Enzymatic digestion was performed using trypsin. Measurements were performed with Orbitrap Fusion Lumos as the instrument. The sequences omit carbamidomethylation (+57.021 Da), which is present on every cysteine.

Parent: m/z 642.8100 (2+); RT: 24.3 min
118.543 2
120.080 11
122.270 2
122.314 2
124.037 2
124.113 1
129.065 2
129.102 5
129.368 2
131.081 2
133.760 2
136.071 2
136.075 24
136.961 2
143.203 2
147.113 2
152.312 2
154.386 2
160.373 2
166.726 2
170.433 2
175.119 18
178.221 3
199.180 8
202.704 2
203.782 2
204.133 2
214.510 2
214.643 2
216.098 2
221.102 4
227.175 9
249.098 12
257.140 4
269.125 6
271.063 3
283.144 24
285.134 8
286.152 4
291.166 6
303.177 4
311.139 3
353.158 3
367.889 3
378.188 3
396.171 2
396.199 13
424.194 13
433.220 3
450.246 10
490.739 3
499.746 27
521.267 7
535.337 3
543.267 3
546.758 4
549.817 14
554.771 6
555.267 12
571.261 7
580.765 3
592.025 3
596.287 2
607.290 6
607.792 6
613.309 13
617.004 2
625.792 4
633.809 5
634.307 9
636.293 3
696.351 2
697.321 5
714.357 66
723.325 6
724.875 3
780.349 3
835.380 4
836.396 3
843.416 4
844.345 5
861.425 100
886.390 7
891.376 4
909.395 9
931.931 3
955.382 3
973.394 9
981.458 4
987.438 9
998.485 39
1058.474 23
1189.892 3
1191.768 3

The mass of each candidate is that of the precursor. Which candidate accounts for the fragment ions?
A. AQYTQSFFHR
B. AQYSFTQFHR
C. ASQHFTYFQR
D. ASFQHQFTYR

C
Counting the matched b and y ions gives 3 for A, 3 for B, 12 for C and 4 for D.

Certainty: 0.99
Explained peaks:
120.080	imm F
131.081	a2
136.075	imm Y
175.119	y1
216.098	int. SQ
257.140	int. HF-CO
269.125	b3-H2O
283.144	int. YF-CO
285.134	int. HF
286.152	y2-NH3
303.177	y2
311.139	int. YF
353.158	int. SQH
396.199	a4
424.194	b4
433.220	y3-NH3
450.246	y3
490.739	y7-H2O^2
499.746	y7^2
543.267	a5
554.771	y8-H2O^2
555.267	y8-NH3^2
571.261	b5
596.287	y4-NH3
607.290	y9^2
607.792	y9^2 M+1
613.309	y4
633.809	prec-H2O^2
696.351	y5-H2O
714.357	y5
835.380	b7
843.416	y6-H2O
861.425	y6
981.458	y7-NH3
998.485	y7